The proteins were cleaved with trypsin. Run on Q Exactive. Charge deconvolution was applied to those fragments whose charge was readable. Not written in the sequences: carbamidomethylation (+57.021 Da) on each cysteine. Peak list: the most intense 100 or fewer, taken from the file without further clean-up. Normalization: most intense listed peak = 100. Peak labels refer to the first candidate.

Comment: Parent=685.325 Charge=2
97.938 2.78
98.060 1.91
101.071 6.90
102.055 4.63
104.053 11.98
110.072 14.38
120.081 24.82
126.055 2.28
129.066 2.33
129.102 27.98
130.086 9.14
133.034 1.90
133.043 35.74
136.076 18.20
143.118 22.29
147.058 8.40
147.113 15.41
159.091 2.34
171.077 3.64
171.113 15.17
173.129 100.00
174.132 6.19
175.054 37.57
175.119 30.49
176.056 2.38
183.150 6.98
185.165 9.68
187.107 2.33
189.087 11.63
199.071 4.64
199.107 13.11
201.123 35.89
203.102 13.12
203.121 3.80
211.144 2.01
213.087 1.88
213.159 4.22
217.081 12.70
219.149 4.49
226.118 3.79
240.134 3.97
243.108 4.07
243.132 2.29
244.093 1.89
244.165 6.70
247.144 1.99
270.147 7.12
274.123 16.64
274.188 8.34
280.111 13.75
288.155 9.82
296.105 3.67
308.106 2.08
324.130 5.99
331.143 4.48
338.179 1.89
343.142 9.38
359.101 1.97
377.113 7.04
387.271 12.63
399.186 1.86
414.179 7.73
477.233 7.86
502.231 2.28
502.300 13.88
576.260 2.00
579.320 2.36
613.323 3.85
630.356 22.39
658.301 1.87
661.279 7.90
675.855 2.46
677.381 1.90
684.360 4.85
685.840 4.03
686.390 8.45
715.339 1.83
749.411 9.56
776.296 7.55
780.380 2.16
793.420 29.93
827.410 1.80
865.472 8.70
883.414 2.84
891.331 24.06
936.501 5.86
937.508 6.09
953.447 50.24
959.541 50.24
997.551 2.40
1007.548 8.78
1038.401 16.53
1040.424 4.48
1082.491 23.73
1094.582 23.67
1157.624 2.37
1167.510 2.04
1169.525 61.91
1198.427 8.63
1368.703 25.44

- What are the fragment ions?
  {"175.119": "y1 +R", "274.188": "y2 +V", "387.271": "y3 +L", "502.300": "y4 +D", "630.356": "y5 +Q", "793.420": "y6 +Y", "953.447": "y7 +C", "477.233": "y7++", "1082.491": "y8 +E", "1169.525": "y9 +S", "201.123": "b2 +SL", "288.155": "b3 +S", "576.260": "y9-H2O++", "270.147": "b3-H2O", "399.186": "b4-H2O", "173.129": "a2", "359.101": "int(SEC-H2O)", "377.113": "int(SEC)", "101.071": "imm. Q", "102.055": "imm. E", "133.043": "imm. C(cam)", "136.076": "imm. Y", "174.132": "a2 iso1"}

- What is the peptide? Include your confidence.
  SLSECYQDLVR
Probability correct: 99%

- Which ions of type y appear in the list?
  y1, y2, y3, y4, y5, y6, y7, y8 and y9.